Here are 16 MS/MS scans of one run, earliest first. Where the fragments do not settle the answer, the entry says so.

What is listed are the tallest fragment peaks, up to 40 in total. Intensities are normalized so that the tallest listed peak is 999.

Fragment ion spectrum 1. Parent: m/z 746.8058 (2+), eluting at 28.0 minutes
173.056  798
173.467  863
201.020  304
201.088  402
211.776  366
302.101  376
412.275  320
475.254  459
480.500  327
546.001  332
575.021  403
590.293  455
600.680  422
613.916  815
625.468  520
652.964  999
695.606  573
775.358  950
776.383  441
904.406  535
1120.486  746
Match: GDEASEEGQN[+0.9840]GSSPK, probability 90%
Modified residues: deamidation on N10
Protein's organism: Homo sapiens
Neutral mass: 1491.597 Da
Order not shown by the fragments: G1-D2, S5-E6, G8-Q9, G11-K15
Assigned peaks:
173.056  798 [b2]
173.467  863 [none]
201.020  304 [none]
201.088  402 [none]
211.776  366 [none]
302.101  376 [b3]
412.275  320 [none]
475.254  459 [y5]
480.500  327 [none]
546.001  332 [none]
575.021  403 [none]
590.293  455 [y6]
600.680  422 [none]
613.916  815 [none]
625.468  520 [none]
652.964  999 [none]
695.606  573 [none]
775.358  950 [y8]
776.383  441 [none]
904.406  535 [y9]
1120.486  746 [y11]

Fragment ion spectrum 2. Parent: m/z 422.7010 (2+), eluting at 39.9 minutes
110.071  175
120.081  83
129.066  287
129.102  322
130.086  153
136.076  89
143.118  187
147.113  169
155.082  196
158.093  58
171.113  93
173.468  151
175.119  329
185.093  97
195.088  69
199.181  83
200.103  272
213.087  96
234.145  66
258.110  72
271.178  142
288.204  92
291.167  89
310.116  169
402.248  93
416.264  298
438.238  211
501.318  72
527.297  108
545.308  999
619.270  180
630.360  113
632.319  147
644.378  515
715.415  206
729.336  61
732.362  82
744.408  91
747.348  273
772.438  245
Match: PDGHFGSK, probability 99%
Modified residues: none
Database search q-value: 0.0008
Protein's organism: Homo sapiens
Neutral mass: 843.387 Da
Cleavage: one end was not made by the enzyme
Order not shown by the fragments: G3-H4
Assigned peaks:
110.071  175 [Imm-H]
120.081  83 [Imm-F]
129.066  287 [none]
129.102  322 [y1-H2O]
130.086  153 [y1-NH3]
136.076  89 [none]
143.118  187 [none]
147.113  169 [y1]
155.082  196 [none]
158.093  58 [none]
171.113  93 [none]
173.468  151 [none]
175.119  329 [none]
185.093  97 [a2]
195.088  69 [none]
199.181  83 [none]
200.103  272 [none]
213.087  96 [b2]
234.145  66 [y2]
258.110  72 [none]
271.178  142 [none]
288.204  92 [none]
291.167  89 [y3]
310.116  169 [DGH internal]
402.248  93 [none]
416.264  298 [none]
438.238  211 [y4]
501.318  72 [none]
527.297  108 [none]
545.308  999 [none]
619.270  180 [none]
630.360  113 [none]
632.319  147 [y6]
644.378  515 [none]
715.415  206 [none]
729.336  61 [y7-H2O]
732.362  82 [none]
744.408  91 [none]
747.348  273 [y7]
772.438  245 [none]

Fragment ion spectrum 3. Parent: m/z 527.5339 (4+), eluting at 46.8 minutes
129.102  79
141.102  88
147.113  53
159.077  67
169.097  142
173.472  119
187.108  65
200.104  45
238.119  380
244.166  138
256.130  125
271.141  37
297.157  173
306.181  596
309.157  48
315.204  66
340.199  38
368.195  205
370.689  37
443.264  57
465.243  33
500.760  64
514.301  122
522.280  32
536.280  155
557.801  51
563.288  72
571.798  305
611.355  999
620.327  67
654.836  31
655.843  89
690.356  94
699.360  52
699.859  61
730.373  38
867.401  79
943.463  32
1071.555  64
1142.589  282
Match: AKDQTK[+58.0055]AQAAAPASVPAQAPK, probability 55%; else AK[+58.0055]DQTKAQAAAPASVPAQAPK, probability 15%; else none of these, probability 30%
Neutral mass: 2106.106 Da
Assigned peaks for the first candidate:
129.102  79 [y1-H2O]
141.102  88 [AP-CO internal]
147.113  53 [y1]
159.077  67 [AS internal]
169.097  142 [AP internal]
173.472  119 [none]
187.108  65 [SV internal]
200.104  45 [AQ internal]
238.119  380 [PAS-H2O internal]
244.166  138 [y2]
256.130  125 [PAS internal]
271.141  37 [AQA internal]
297.157  173 [b3-H2O]
306.181  596 [y6 2+]
309.157  48 [none]
315.204  66 [y3]
340.199  38 [none]
368.195  205 [PAQA internal]
370.689  37 [none]
443.264  57 [y4]
465.243  33 [b8 2+]
500.760  64 [b9 2+]
514.301  122 [y5]
522.280  32 [none]
536.280  155 [b10 2+]
557.801  51 [none]
563.288  72 [b11-NH3 2+]
571.798  305 [b11 2+]
611.355  999 [y6]
620.327  67 [b12 2+]
654.836  31 [none]
655.843  89 [b13 2+]
690.356  94 [b14-H2O 2+]
699.360  52 [b14 2+]
699.859  61 [b14 2+ isotope]
730.373  38 [b6]
867.401  79 [none]
943.463  32 [none]
1071.555  64 [b10]
1142.589  282 [b11]

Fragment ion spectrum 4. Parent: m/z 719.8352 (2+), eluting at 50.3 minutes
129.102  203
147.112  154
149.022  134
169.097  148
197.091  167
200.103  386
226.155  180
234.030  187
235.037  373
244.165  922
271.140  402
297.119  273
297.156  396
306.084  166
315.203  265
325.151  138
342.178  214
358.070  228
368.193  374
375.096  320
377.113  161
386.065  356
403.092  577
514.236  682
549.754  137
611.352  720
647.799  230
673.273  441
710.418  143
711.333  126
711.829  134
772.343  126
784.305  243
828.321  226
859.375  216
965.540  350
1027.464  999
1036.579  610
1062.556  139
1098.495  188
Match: [+27.9949]-HC[+58.0055]ELEQGLQAPK, probability 30%; else none of these, probability 70%
Neutral mass: 1437.656 Da
Assigned peaks:
129.102  203 [y1-H2O]
147.112  154 [y1]
149.022  134 [none]
169.097  148 [none]
197.091  167 [none]
200.103  386 [none]
226.155  180 [y2-H2O]
234.030  187 [none]
235.037  373 [none]
244.165  922 [y2]
271.140  402 [none]
297.119  273 [none]
297.156  396 [none]
306.084  166 [none]
315.203  265 [y3]
325.151  138 [none]
342.178  214 [none]
358.070  228 [none]
368.193  374 [none]
375.096  320 [none]
377.113  161 [none]
386.065  356 [none]
403.092  577 [none]
514.236  682 [none]
549.754  137 [none]
611.352  720 [none]
647.799  230 [none]
673.273  441 [none]
710.418  143 [none]
711.333  126 [parent-NH3 2+]
711.829  134 [parent-NH3 2+ isotope]
772.343  126 [none]
784.305  243 [none]
828.321  226 [none]
859.375  216 [none]
965.540  350 [y9-H2O]
1027.464  999 [none]
1036.579  610 [none]
1062.556  139 [none]
1098.495  188 [none]

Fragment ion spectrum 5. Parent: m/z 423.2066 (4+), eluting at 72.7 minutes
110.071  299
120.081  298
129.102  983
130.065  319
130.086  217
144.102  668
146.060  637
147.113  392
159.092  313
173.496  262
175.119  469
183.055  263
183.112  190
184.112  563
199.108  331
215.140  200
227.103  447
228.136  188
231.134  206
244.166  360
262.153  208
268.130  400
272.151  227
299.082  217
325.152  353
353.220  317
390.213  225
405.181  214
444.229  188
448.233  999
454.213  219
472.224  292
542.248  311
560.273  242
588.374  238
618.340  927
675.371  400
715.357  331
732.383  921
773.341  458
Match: [+27.9949]-EKWVPEITHHC[+58.0055]PK, probability 85%; else none of these, probability 15%
Modified residues: formylation on the N-terminus and carboxymethylation on C11
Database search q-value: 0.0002
Protein's organism: Homo sapiens
Neutral mass: 1688.797 Da
Order not shown by the fragments: E1-W3, P5-T8
Assigned peaks:
110.071  299 [Imm-H]
120.081  298 [none]
129.102  983 [y1-H2O]
130.065  319 [none]
130.086  217 [y1-NH3]
144.102  668 [none]
146.060  637 [none]
147.113  392 [y1]
159.092  313 [Imm-W]
173.496  262 [none]
175.119  469 [none]
183.055  263 [none]
183.112  190 [none]
184.112  563 [none]
199.108  331 [none]
215.140  200 [none]
227.103  447 [y5 3+]
228.136  188 [none]
231.134  206 [none]
244.166  360 [y2]
262.153  208 [none]
268.130  400 [b2-H2O]
272.151  227 [none]
299.082  217 [none]
325.152  353 [none]
353.220  317 [none]
390.213  225 [none]
405.181  214 [y3]
444.229  188 [a3]
448.233  999 [none]
454.213  219 [b3-H2O]
472.224  292 [b3]
542.248  311 [y4]
560.273  242 [y9 2+]
588.374  238 [none]
618.340  927 [none]
675.371  400 [none]
715.357  331 [PEITHH internal]
732.383  921 [none]
773.341  458 [none]

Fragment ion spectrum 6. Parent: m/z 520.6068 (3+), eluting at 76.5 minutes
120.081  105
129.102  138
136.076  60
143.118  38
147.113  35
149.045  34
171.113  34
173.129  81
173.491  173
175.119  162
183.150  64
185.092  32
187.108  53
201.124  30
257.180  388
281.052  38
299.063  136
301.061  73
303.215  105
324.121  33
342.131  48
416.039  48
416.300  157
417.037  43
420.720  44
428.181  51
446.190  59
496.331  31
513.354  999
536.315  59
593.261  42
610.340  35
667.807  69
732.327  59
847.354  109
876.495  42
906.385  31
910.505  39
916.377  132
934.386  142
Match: ET[-18.0106]EFKDDSLPIKR, probability 70%; else E[-18.0106]TEFKDDSLPIKR, probability 10%; else ETE[-18.0106]FKDDSLPIKR, probability 10%
Protein's organism: Homo sapiens
Neutral mass: 1558.799 Da
Assigned peaks for the first candidate:
120.081  105 [Imm-F]
129.102  138 [none]
136.076  60 [none]
143.118  38 [none]
147.113  35 [none]
149.045  34 [none]
171.113  34 [none]
173.129  81 [SL-CO internal]
173.491  173 [none]
175.119  162 [y1]
183.150  64 [none]
185.092  32 [a2]
187.108  53 [none]
201.124  30 [SL internal]
257.180  388 [y4 2+]
281.052  38 [none]
299.063  136 [none]
301.061  73 [none]
303.215  105 [y2]
324.121  33 [b3-H2O]
342.131  48 [b3]
416.039  48 [none]
416.300  157 [y3]
417.037  43 [none]
420.720  44 [none]
428.181  51 [none]
446.190  59 [KDDS internal]
496.331  31 [y4-NH3]
513.354  999 [y4]
536.315  59 [y9 2+]
593.261  42 [none]
610.340  35 [none]
667.807  69 [none]
732.327  59 [b6]
847.354  109 [b7]
876.495  42 [none]
906.385  31 [a8]
910.505  39 [none]
916.377  132 [b8-H2O]
934.386  142 [b8]

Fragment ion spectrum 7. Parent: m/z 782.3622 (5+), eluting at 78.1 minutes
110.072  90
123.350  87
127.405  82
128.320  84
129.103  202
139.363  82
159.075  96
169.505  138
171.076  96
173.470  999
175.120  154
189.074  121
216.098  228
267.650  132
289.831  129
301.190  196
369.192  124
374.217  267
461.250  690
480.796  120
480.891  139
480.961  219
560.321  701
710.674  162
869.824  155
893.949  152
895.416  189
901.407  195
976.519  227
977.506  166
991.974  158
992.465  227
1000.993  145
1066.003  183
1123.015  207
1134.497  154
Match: TGGIGDSRPPSFHPHAGGGSQEN[+0.9840]LDNDTETDSLVSAQR, probability 55%; else TGGIGDSRPPSFHPHAGGGSQENLDNDTETDSLVSAQR via the M+1 peak, probability 15%; else TGGIGDSRPPSFHPHAGGGSQENLDN[+0.9840]DTETDSLVSAQR, probability 10%; else TGGIGDSRPPSFHPHAGGGSQ[+0.9840]ENLDNDTETDSLVSAQR, probability 5%; else none of these, probability 15%
Protein's organism: Homo sapiens
Neutral mass: 3906.775 Da
Assigned peaks for the first candidate:
110.072  90 [Imm-H]
123.350  87 [none]
127.405  82 [none]
128.320  84 [none]
129.103  202 [none]
139.363  82 [none]
159.075  96 [b2]
169.505  138 [none]
171.076  96 [none]
173.470  999 [none]
175.120  154 [y1]
189.074  121 [none]
216.098  228 [b3]
267.650  132 [none]
289.831  129 [none]
301.190  196 [none]
369.192  124 [none]
374.217  267 [y3]
461.250  690 [y4]
480.796  120 [none]
480.891  139 [none]
480.961  219 [none]
560.321  701 [y5]
710.674  162 [b22 3+]
869.824  155 [none]
893.949  152 [none]
895.416  189 [none]
901.407  195 [b27 3+]
976.519  227 [y9]
977.506  166 [none]
991.974  158 [b21-H2O 2+]
992.465  227 [b21-NH3 2+]
1000.993  145 [b21 2+]
1066.003  183 [none]
1123.015  207 [b23 2+]
1134.497  154 [none]

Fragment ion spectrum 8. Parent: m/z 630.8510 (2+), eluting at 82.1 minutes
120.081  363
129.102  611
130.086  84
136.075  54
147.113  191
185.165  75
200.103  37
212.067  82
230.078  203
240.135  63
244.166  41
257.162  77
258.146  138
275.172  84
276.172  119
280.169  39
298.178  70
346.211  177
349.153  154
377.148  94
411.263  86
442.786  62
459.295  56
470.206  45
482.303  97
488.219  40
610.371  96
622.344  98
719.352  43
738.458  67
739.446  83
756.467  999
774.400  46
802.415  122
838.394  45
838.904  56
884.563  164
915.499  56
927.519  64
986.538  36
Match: [+27.9949]-SNFKPSLLAQK, probability 85%; else none of these, probability 15%
Modified residues: formylation on the N-terminus
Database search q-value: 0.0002
Protein's organism: Homo sapiens
Neutral mass: 1259.687 Da
Order not shown by the fragments: S1-N2, P5-L7
Assigned peaks:
120.081  363 [Imm-F]
129.102  611 [y1-H2O]
130.086  84 [y1-NH3]
136.075  54 [none]
147.113  191 [y1]
185.165  75 [none]
200.103  37 [AQ internal]
212.067  82 [b2-H2O]
230.078  203 [b2]
240.135  63 [none]
244.166  41 [none]
257.162  77 [y2-H2O]
258.146  138 [y2-NH3]
275.172  84 [y2]
276.172  119 [FK internal]
280.169  39 [PSL-H2O internal]
298.178  70 [PSL internal]
346.211  177 [y3]
349.153  154 [a3]
377.148  94 [b3]
411.263  86 [PSLL internal]
442.786  62 [y8 2+]
459.295  56 [y4]
470.206  45 [none]
482.303  97 [PSLLA internal]
488.219  40 [b4-NH3]
610.371  96 [none]
622.344  98 [parent-NH3 2+]
719.352  43 [none]
738.458  67 [y7-H2O]
739.446  83 [y7-NH3]
756.467  999 [y7]
774.400  46 [none]
802.415  122 [b7]
838.394  45 [none]
838.904  56 [none]
884.563  164 [y8]
915.499  56 [b8]
927.519  64 [none]
986.538  36 [b9]

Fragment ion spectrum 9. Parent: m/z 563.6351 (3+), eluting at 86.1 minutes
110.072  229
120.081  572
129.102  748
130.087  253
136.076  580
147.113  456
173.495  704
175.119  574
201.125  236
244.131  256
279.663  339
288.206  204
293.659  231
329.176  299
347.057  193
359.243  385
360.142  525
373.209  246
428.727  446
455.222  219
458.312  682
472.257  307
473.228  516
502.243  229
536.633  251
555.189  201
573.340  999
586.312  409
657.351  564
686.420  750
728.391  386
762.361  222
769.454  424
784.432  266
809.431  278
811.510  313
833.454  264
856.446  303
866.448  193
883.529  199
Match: [+27.9949]-HGHLIAAQM[+15.9949]LDVAIR, probability 85%; else none of these, probability 15%
Modified residues: formylation on the N-terminus and oxidation on M9
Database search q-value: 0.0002
Protein's organism: Homo sapiens
Neutral mass: 1687.883 Da
Order not shown by the fragments: H1-H3
Assigned peaks:
110.072  229 [Imm-H]
120.081  572 [none]
129.102  748 [none]
130.087  253 [none]
136.076  580 [none]
147.113  456 [none]
173.495  704 [none]
175.119  574 [y1]
201.125  236 [none]
244.131  256 [none]
279.663  339 [none]
288.206  204 [y2]
293.659  231 [b5 2+]
329.176  299 [b6 2+]
347.057  193 [none]
359.243  385 [y3]
360.142  525 [b3]
373.209  246 [none]
428.727  446 [b8 2+]
455.222  219 [b4-H2O]
458.312  682 [y4]
472.257  307 [y8-H2O 2+]
473.228  516 [b4]
502.243  229 [b9 2+]
536.633  251 [none]
555.189  201 [none]
573.340  999 [y5]
586.312  409 [b5]
657.351  564 [b6]
686.420  750 [y6]
728.391  386 [b7]
762.361  222 [none]
769.454  424 [none]
784.432  266 [none]
809.431  278 [none]
811.510  313 [none]
833.454  264 [y7]
856.446  303 [b8]
866.448  193 [none]
883.529  199 [none]

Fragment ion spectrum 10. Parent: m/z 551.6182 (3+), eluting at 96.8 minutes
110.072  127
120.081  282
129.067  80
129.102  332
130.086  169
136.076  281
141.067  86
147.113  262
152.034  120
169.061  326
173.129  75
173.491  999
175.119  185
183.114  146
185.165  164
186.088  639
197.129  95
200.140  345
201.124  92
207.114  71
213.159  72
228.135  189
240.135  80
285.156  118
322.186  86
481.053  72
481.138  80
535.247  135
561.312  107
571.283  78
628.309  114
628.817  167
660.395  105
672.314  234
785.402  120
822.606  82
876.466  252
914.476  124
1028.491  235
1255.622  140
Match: GQVINLDQLHS[+27.9949]SWK, probability 45%; else GQVINLDQLHSS[+27.9949]WK, probability 45%
Protein's organism: Homo sapiens
Neutral mass: 1651.833 Da
Assigned peaks for the first candidate:
110.072  127 [Imm-H]
120.081  282 [none]
129.067  80 [none]
129.102  332 [y1-H2O]
130.086  169 [y1-NH3]
136.076  281 [none]
141.067  86 [none]
147.113  262 [y1]
152.034  120 [none]
169.061  326 [b2-NH3]
173.129  75 [none]
173.491  999 [none]
175.119  185 [none]
183.114  146 [none]
185.165  164 [none]
186.088  639 [b2]
197.129  95 [none]
200.140  345 [none]
201.124  92 [none]
207.114  71 [none]
213.159  72 [none]
228.135  189 [none]
240.135  80 [none]
285.156  118 [b3]
322.186  86 [none]
481.053  72 [none]
481.138  80 [none]
535.247  135 [y4]
561.312  107 [none]
571.283  78 [y9 2+]
628.309  114 [y10 2+]
628.817  167 [none]
660.395  105 [none]
672.314  234 [y5]
785.402  120 [y6]
822.606  82 [none]
876.466  252 [none]
914.476  124 [none]
1028.491  235 [y8]
1255.622  140 [y10]

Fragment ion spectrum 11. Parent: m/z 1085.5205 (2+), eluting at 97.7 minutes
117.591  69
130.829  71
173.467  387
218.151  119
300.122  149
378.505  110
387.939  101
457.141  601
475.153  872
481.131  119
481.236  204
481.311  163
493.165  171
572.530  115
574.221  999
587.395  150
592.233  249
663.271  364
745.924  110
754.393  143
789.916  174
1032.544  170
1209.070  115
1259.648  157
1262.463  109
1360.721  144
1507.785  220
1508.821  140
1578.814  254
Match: [+27.9949]-TC[+58.0055]TTVAFTQVNSEDKGALAK, probability 40%; else none of these, probability 60%
Neutral mass: 2169.026 Da
Assigned peaks:
117.591  69 [none]
130.829  71 [none]
173.467  387 [none]
218.151  119 [y2]
300.122  149 [none]
378.505  110 [none]
387.939  101 [none]
457.141  601 [none]
475.153  872 [b4-H2O]
481.131  119 [none]
481.236  204 [none]
481.311  163 [none]
493.165  171 [b4]
572.530  115 [none]
574.221  999 [b5-H2O]
587.395  150 [y6]
592.233  249 [b5]
663.271  364 [b6]
745.924  110 [none]
754.393  143 [y14 2+]
789.916  174 [y15 2+]
1032.544  170 [y10]
1209.070  115 [none]
1259.648  157 [y12]
1262.463  109 [none]
1360.721  144 [y13]
1507.785  220 [y14]
1508.821  140 [none]
1578.814  254 [y15]

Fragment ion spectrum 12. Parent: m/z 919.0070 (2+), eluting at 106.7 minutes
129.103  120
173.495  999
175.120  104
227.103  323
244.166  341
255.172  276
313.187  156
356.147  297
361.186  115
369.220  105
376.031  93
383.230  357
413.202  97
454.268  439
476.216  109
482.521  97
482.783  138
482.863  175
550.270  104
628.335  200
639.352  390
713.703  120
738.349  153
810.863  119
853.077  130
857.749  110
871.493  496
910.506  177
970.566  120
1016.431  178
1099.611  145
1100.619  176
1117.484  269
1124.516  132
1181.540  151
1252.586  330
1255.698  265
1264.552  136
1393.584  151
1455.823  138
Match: [+27.9949]-LLQAQGVEVPSKDSLPK, probability 90%
Modified residues: formylation on the N-terminus
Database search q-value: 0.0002
Protein's organism: Homo sapiens
Neutral mass: 1835.999 Da
Order not shown by the fragments: L1-L2, P10-L15, P16-K17
Assigned peaks:
129.103  120 [y1-H2O]
173.495  999 [none]
175.120  104 [none]
227.103  323 [none]
244.166  341 [y2]
255.172  276 [b2]
313.187  156 [LQA internal]
356.147  297 [none]
361.186  115 [none]
369.220  105 [none]
376.031  93 [none]
383.230  357 [b3]
413.202  97 [none]
454.268  439 [b4]
476.216  109 [none]
482.521  97 [none]
482.783  138 [none]
482.863  175 [none]
550.270  104 [none]
628.335  200 [PSKDSL internal]
639.352  390 [b6]
713.703  120 [none]
738.349  153 [none]
810.863  119 [none]
853.077  130 [none]
857.749  110 [none]
871.493  496 [y8]
910.506  177 [parent-NH3 2+]
970.566  120 [y9]
1016.431  178 [none]
1099.611  145 [y10]
1100.619  176 [y10 isotope]
1117.484  269 [none]
1124.516  132 [none]
1181.540  151 [none]
1252.586  330 [none]
1255.698  265 [y12]
1264.552  136 [none]
1393.584  151 [none]
1455.823  138 [none]

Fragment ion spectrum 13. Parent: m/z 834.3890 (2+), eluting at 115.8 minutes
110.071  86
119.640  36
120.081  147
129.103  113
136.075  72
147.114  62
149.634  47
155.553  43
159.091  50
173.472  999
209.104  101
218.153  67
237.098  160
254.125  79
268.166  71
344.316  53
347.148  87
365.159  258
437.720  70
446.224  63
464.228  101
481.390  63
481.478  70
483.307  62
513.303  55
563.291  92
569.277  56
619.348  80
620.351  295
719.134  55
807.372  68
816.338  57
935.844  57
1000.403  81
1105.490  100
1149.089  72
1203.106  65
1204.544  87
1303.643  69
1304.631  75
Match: [+27.9949]-AHQVVEDGYEFFAK, probability 80%; else none of these, probability 20%
Neutral mass: 1666.763 Da
Assigned peaks:
110.071  86 [Imm-H]
119.640  36 [none]
120.081  147 [Imm-F]
129.103  113 [y1-H2O]
136.075  72 [Imm-Y]
147.114  62 [y1]
149.634  47 [none]
155.553  43 [none]
159.091  50 [none]
173.472  999 [none]
209.104  101 [a2]
218.153  67 [y2]
237.098  160 [b2]
254.125  79 [none]
268.166  71 [none]
344.316  53 [none]
347.148  87 [b3-H2O]
365.159  258 [b3]
437.720  70 [none]
446.224  63 [b4-H2O]
464.228  101 [b4]
481.390  63 [none]
481.478  70 [none]
483.307  62 [none]
513.303  55 [none]
563.291  92 [b5]
569.277  56 [none]
619.348  80 [none]
620.351  295 [none]
719.134  55 [none]
807.372  68 [b7]
816.338  57 [none]
935.844  57 [none]
1000.403  81 [none]
1105.490  100 [y9]
1149.089  72 [none]
1203.106  65 [none]
1204.544  87 [y10]
1303.643  69 [y11]
1304.631  75 [none]

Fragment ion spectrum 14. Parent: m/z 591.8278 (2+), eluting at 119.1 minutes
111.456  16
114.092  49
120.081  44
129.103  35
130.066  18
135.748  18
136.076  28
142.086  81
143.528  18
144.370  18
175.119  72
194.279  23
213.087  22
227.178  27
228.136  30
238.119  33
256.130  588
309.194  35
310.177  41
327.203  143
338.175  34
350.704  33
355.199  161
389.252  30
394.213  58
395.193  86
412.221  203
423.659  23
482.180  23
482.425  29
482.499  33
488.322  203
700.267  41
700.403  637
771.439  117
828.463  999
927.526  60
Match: [+27.9949]-LNVGAPDVTLR, probability 85%; else none of these, probability 15%
Modified residues: formylation on the N-terminus
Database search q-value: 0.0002
Protein's organism: Homo sapiens
Neutral mass: 1181.641 Da
Order not shown by the fragments: P6-D7, T9-L10
Assigned peaks:
111.456  16 [none]
114.092  49 [a1]
120.081  44 [none]
129.103  35 [none]
130.066  18 [none]
135.748  18 [none]
136.076  28 [none]
142.086  81 [b1]
143.528  18 [none]
144.370  18 [none]
175.119  72 [y1]
194.279  23 [none]
213.087  22 [PD internal]
227.178  27 [none]
228.136  30 [a2]
238.119  33 [b2-H2O]
256.130  588 [b2]
309.194  35 [none]
310.177  41 [none]
327.203  143 [a3]
338.175  34 [b3-NH3]
350.704  33 [y6 2+]
355.199  161 [b3]
389.252  30 [y3]
394.213  58 [b4-H2O]
395.193  86 [b4-NH3]
412.221  203 [b4]
423.659  23 [none]
482.180  23 [none]
482.425  29 [none]
482.499  33 [none]
488.322  203 [y4]
700.267  41 [none]
700.403  637 [y6]
771.439  117 [y7]
828.463  999 [y8]
927.526  60 [y9]

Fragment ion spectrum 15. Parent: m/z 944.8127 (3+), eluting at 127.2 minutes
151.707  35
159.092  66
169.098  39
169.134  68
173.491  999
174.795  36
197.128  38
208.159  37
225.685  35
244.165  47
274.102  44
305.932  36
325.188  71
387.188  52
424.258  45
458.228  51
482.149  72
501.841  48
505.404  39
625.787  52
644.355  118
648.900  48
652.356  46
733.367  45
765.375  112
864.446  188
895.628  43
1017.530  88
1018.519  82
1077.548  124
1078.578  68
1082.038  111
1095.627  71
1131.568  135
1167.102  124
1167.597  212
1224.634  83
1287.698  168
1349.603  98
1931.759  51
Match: LSDALAVEDDQVAPVPLNVVETSSSVR, carrying a sodium ion in place of a proton (+21.982 Da) at an undetermined site, probability 40%; else none of these, probability 60%
Neutral mass: 2831.416 Da
Assigned peaks:
151.707  35 [none]
159.092  66 [none]
169.098  39 [none]
169.134  68 [none]
173.491  999 [none]
174.795  36 [none]
197.128  38 [none]
208.159  37 [none]
225.685  35 [none]
244.165  47 [none]
274.102  44 [SDA internal]
305.932  36 [none]
325.188  71 [PLN internal]
387.188  52 [b4]
424.258  45 [VPLN internal]
458.228  51 [none]
482.149  72 [none]
501.841  48 [none]
505.404  39 [none]
625.787  52 [none]
644.355  118 [y12 2+]
648.900  48 [none]
652.356  46 [none]
733.367  45 [none]
765.375  112 [y7]
864.446  188 [y8]
895.628  43 [none]
1017.530  88 [none]
1018.519  82 [none]
1077.548  124 [y10]
1078.578  68 [none]
1082.038  111 [y20 2+]
1095.627  71 [none]
1131.568  135 [y21 2+]
1167.102  124 [y22 2+]
1167.597  212 [y22 2+ isotope]
1224.634  83 [none]
1287.698  168 [y12]
1349.603  98 [b13]
1931.759  51 [none]

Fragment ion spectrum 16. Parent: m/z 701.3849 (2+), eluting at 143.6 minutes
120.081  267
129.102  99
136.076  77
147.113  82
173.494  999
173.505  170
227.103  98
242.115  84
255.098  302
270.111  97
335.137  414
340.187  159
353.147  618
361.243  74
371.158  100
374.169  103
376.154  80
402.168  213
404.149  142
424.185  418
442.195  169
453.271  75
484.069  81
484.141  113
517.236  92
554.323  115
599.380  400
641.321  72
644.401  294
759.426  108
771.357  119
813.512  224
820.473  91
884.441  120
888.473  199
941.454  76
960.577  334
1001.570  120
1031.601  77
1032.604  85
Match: AN[-17.0265]TTAFLTPLEIK, probability 70%; else none of these, probability 30%
Neutral mass: 1400.755 Da
Assigned peaks:
120.081  267 [Imm-F]
129.102  99 [y1-H2O]
136.076  77 [none]
147.113  82 [y1]
173.494  999 [none]
173.505  170 [none]
227.103  98 [none]
242.115  84 [a3]
255.098  302 [none]
270.111  97 [b3]
335.137  414 [none]
340.187  159 [PLE internal]
353.147  618 [b4-H2O]
361.243  74 [none]
371.158  100 [b4]
374.169  103 [none]
376.154  80 [none]
402.168  213 [none]
404.149  142 [none]
424.185  418 [b5-H2O]
442.195  169 [b5]
453.271  75 [PLEI internal]
484.069  81 [none]
484.141  113 [none]
517.236  92 [none]
554.323  115 [none]
599.380  400 [y5]
641.321  72 [none]
644.401  294 [none]
759.426  108 [none]
771.357  119 [none]
813.512  224 [y7]
820.473  91 [none]
884.441  120 [none]
888.473  199 [none]
941.454  76 [none]
960.577  334 [y8]
1001.570  120 [none]
1031.601  77 [none]
1032.604  85 [none]

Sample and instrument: Sample from Homo sapiens. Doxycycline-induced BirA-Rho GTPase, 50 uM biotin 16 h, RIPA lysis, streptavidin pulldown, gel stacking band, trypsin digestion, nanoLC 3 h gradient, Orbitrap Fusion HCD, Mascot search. Sample conditions: material: immortalized podocytes, streptavidin pulldown; treatment: BioID bait Cdc42; genotype: wild type. The proteins underwent trypsin digestion. Which instrument? Orbitrap Fusion.